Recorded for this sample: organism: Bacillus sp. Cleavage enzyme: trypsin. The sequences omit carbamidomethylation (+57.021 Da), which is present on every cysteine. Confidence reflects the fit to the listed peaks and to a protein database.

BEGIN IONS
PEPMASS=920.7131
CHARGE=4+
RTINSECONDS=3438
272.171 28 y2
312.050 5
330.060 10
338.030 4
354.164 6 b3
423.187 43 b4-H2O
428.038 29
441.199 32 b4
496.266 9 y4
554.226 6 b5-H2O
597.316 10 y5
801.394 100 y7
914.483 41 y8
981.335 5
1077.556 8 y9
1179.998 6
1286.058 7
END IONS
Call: (pyro)-QLESMQGPSVTVNHQKVIQLSSNNYLGFTSHPR - 90%
Mods: cyclisation to pyroglutamate on the N-terminus
Intensity explained: 81%
Bond coverage: 8 of 32
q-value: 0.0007
Measured neutral mass: 3678.823 Da
Residues the ladder does not order: Q1-E3, M5-N24, G27-F28, S30-H31, P32-R33